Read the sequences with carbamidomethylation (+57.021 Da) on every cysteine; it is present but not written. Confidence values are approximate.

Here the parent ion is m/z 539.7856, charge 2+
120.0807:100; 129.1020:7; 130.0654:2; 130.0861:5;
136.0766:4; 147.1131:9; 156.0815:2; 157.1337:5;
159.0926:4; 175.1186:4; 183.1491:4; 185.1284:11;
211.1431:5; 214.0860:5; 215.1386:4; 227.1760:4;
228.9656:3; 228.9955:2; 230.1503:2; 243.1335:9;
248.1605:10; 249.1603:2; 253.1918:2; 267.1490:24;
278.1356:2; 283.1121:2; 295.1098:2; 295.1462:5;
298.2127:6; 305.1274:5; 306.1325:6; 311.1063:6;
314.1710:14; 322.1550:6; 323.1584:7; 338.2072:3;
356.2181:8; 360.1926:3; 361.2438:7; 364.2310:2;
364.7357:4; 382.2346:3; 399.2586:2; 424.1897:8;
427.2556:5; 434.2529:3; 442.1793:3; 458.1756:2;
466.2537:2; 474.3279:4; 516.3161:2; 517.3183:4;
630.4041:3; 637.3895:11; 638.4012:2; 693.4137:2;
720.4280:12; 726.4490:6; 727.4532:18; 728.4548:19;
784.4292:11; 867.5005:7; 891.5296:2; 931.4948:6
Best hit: FFM[Oxidation]YLLTK
Probability: 99%
Modifications: oxidation on M3; Calculated mass: 1077.5569 Da; Matched intensity: 57%; Bonds covered: 7 of 7; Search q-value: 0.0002; Measured neutral mass: 1077.557 Da
Ions assigned:
147.1131: y1
248.1605: y2
361.2438: y3
474.3279: y4
637.3895: y5
784.4292: y6
931.4948: y7
466.2537: y7²⁺
295.1462: b2
442.1793: b3
129.1020: y1-H2O
130.0861: y1-NH3
230.1503: y2-H2O
720.4280: y6-CH4SO
867.5005: y7-CH4SO
434.2529: y7-CH4SO²⁺
267.1490: a2
215.1386: int. LT
227.1760: int. LL
283.1121: int. M[Oxidation]Y-CO
295.1098: int. FM[Oxidation]
311.1063: int. M[Oxidation]Y
424.1897: int. M[Oxidation]YL
458.1756: int. FM[Oxidation]Y
120.0807: imm F
136.0766: imm Y

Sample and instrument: Experimental condition: organism: Metallosphaera javensis; material: whole cells; treatment: none (host monoculture). Protease used: trypsin. Run on Orbitrap Exploris 480, fragmented with HCD.